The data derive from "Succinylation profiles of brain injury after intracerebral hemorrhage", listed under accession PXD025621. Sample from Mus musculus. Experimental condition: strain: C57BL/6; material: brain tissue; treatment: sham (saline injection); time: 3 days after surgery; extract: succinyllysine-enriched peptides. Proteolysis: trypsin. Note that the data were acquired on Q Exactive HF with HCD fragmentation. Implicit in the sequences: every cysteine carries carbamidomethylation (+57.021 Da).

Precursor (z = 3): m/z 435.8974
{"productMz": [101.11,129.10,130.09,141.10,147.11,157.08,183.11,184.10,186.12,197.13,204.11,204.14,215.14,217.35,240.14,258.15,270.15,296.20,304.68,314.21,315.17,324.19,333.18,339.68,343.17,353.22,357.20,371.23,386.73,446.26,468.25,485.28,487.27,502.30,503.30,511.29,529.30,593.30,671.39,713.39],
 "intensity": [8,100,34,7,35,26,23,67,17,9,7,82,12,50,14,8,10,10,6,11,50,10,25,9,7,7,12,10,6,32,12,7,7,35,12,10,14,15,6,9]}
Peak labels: 147.11 y1 +K, 204.14 y2 +G, 333.18 y3 +E, 446.26 y4 +L, 593.30 y5 +M[Oxidation], 258.15 b2 +KE, 371.23 b3 +L, 485.28 b4 +N, 713.39 b5 +K[Succinyl], 357.20 b5^2+, 129.10 y1-H2O, 130.09 y1-NH3, 186.12 y2-H2O, 315.17 y3-H2O, 529.30 y5-CH4SO, 240.14 b2-H2O, 353.22 b3-H2O, 468.25 b4-NH3, 101.11 a1, 343.17 int. NK[Succinyl]
Candidate peptides:
1. KELNK[Succinyl]M[Oxidation]LEGK - firm, 99%
Modified residues: succinylation on K5 and oxidation on M6; Theoretical neutral mass: 1304.6646 Da; Error: +4.4 ppm; Share of listed intensity explained: 60%; Backbone bonds with an ion: 8 of 9; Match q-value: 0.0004; Order not fixed by the main ion series: K1-E2